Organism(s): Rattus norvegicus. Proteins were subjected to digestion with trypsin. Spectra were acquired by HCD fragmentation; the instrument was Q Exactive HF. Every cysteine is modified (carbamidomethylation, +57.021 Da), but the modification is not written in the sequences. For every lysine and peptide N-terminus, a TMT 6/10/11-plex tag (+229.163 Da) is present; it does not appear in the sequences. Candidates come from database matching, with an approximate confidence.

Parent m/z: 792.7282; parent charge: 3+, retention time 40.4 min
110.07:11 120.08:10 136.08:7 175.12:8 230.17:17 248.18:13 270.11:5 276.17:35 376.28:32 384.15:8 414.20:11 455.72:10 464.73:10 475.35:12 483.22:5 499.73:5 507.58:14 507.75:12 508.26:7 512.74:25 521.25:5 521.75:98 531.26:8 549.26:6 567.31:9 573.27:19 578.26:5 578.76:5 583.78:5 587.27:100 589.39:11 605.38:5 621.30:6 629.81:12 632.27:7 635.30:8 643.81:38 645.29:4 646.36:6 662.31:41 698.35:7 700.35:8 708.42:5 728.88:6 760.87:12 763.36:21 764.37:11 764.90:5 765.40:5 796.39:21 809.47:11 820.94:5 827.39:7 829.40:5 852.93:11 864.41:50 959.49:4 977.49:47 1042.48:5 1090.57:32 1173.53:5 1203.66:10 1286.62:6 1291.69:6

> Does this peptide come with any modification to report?
No, nothing to report.

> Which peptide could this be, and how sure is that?
AEHMETNMLILTTPSSDTR
Probability: 99%
Could also be: -

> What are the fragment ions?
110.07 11 immonium H
120.08 10 n/a
136.08 7 n/a
175.12 8 y1
230.17 17 intact tag
248.18 13 n/a
270.11 5 n/a
276.17 35 y2
376.28 32 n/a
384.15 8 n/a
414.20 11 b5^2
455.72 10 b6-H2O^2
464.73 10 b6^2
475.35 12 n/a
483.22 5 n/a
499.73 5 n/a
507.58 14 n/a
507.75 12 n/a
508.26 7 n/a
512.74 25 b7-H2O^2
521.25 5 n/a
521.75 98 b7^2
531.26 8 n/a
549.26 6 n/a
567.31 9 b3
573.27 19 n/a
578.26 5 b8-H2O^2
578.76 5 b8-NH3^2
583.78 5 n/a
587.27 100 b8^2
589.39 11 n/a
605.38 5 n/a
621.30 6 n/a
629.81 12 n/a
632.27 7 n/a
635.30 8 b9-NH3^2
643.81 38 b9^2
645.29 4 n/a
646.36 6 n/a
662.31 41 y6
698.35 7 b4
700.35 8 b10^2
708.42 5 n/a
728.88 6 n/a
760.87 12 n/a
763.36 21 y7
764.37 11 n/a
764.90 5 n/a
765.40 5 n/a
796.39 21 n/a
809.47 11 n/a
820.94 5 n/a
827.39 7 b5
829.40 5 n/a
852.93 11 n/a
864.41 50 y8
959.49 4 y9-H2O
977.49 47 y9
1042.48 5 b7
1090.57 32 y10
1173.53 5 b8
1203.66 10 y11
1286.62 6 b9
1291.69 6 n/a

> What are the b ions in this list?
b3, b4, b5, b6, b7, b8, b9 and b10.